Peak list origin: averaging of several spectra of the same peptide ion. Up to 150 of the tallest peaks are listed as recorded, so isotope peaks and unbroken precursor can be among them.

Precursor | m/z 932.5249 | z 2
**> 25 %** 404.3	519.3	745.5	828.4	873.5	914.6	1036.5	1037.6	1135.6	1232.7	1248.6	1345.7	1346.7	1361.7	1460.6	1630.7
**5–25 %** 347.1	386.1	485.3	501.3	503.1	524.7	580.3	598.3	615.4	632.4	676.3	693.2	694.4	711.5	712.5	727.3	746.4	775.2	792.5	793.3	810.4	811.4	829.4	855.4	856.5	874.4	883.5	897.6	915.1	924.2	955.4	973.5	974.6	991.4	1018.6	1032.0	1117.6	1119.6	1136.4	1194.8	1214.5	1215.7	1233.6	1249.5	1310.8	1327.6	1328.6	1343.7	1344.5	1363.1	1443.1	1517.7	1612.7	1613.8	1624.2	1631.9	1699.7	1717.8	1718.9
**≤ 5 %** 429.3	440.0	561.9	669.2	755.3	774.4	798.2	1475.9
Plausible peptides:
#1 STNSILLVYQILDGLSK, probability 99%
Order not fixed by the main ion series: S1-I5
Peak annotations: y3 (347.1), y4-H2O (386.1), y4 (404.3), b5-H2O (485.3), y5-H2O (501.3), b5 (503.1), y5 (519.3), b6-H2O (598.3), y6-NH3 (615.4), y6 (632.4), b7-H2O (711.5), y7-H2O (727.3), y7 (745.5), y7 iso1 (746.4), b8-H2O (810.4), b8-NH3 (811.4), b8 (828.4), b8 iso1 (829.4), y8-H2O (855.4), y8 (873.5), y8 iso1 (874.4), b9-H2O (973.5), b9 (991.4), y9 (1036.5), y9 iso1 (1037.6), y10-H2O (1117.6), b10 (1119.6), y10 (1135.6), y10 iso1 (1136.4), b11-H2O (1214.5), b11-H2O iso1 (1215.7), b11 (1232.7), b11 iso1 (1233.6), y11 (1248.6), y11 iso1 (1249.5), b12-H2O (1327.6), b12-H2O iso1 (1328.6), y12-H2O (1343.7), b12 (1345.7), b12 iso1 (1346.7), y12 (1361.7), b13 (1460.6), b14 (1517.7), b15-H2O (1612.7), b15 (1630.7), b16 (1717.8), b16 iso1 (1718.9)

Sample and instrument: Biological source: Schizosaccharomyces pombe. How were the ions fragmented? By CID. Fragments were measured at unit resolution, so match them within 0.5 m/z.